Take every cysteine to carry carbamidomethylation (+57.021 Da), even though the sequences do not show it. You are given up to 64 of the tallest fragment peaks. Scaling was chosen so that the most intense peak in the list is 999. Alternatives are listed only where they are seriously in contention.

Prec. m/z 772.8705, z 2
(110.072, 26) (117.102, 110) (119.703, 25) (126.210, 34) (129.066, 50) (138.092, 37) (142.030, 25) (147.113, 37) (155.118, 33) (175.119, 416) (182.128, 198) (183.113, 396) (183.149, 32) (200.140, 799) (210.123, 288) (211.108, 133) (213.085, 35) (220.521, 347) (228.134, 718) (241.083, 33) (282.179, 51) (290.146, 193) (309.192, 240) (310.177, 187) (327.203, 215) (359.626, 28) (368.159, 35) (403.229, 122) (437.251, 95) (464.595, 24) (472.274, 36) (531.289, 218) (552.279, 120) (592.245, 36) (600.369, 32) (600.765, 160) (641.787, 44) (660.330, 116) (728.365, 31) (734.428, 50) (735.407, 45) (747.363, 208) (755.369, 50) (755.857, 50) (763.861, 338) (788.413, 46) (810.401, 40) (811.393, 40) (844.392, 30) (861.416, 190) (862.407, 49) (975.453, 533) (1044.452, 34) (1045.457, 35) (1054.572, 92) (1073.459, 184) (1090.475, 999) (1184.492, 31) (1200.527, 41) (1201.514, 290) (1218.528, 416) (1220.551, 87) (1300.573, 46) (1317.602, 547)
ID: QVVQDNNSEQIDR
Confidence: 75%
Peak assignments:
(110.072, 26) [unassigned] (117.102, 110) [unassigned] (119.703, 25) [unassigned] (126.210, 34) [unassigned] (129.066, 50) [unassigned] (138.092, 37) [unassigned] (142.030, 25) [unassigned] (147.113, 37) [unassigned] (155.118, 33) [unassigned] (175.119, 416) [y1] (182.128, 198) [unassigned] (183.113, 396) [unassigned] (183.149, 32) [unassigned] (200.140, 799) [a2] (210.123, 288) [b2-H2O] (211.108, 133) [b2-NH3] (213.085, 35) [unassigned] (220.521, 347) [unassigned] (228.134, 718) [b2] (241.083, 33) [unassigned] (282.179, 51) [unassigned] (290.146, 193) [y2] (309.192, 240) [b3-H2O] (310.177, 187) [b3-NH3] (327.203, 215) [b3] (359.626, 28) [unassigned] (368.159, 35) [unassigned] (403.229, 122) [y3] (437.251, 95) [b4-H2O] (464.595, 24) [unassigned] (472.274, 36) [unassigned] (531.289, 218) [y4] (552.279, 120) [b5-H2O] (592.245, 36) [unassigned] (600.369, 32) [unassigned] (600.765, 160) [y10-H2O 2+] (641.787, 44) [unassigned] (660.330, 116) [y5] (728.365, 31) [unassigned] (734.428, 50) [unassigned] (735.407, 45) [unassigned] (747.363, 208) [y6] (755.369, 50) [unassigned] (755.857, 50) [unassigned] (763.861, 338) [precursor-H2O 2+] (788.413, 46) [unassigned] (810.401, 40) [unassigned] (811.393, 40) [unassigned] (844.392, 30) [unassigned] (861.416, 190) [unassigned] (862.407, 49) [unassigned] (975.453, 533) [y8] (1044.452, 34) [unassigned] (1045.457, 35) [unassigned] (1054.572, 92) [unassigned] (1073.459, 184) [y9-NH3] (1090.475, 999) [y9] (1184.492, 31) [unassigned] (1200.527, 41) [y10-H2O] (1201.514, 290) [y10-NH3] (1218.528, 416) [y10] (1220.551, 87) [unassigned] (1300.573, 46) [y11-NH3] (1317.602, 547) [y11]

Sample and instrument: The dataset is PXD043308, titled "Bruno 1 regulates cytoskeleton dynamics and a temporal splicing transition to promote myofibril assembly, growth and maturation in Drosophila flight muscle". The origin of the sample is Drosophila melanogaster. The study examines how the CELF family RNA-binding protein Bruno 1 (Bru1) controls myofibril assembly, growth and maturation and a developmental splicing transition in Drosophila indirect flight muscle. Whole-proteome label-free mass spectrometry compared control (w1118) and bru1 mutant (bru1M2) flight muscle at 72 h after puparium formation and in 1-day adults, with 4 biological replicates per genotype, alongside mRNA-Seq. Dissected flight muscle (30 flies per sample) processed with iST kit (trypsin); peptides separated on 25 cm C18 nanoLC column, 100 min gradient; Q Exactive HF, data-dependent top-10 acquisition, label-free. Conditions of this sample: material: flight muscle. Protease for the digest: trypsin. How were the spectra acquired? On Q Exactive HF, using HCD.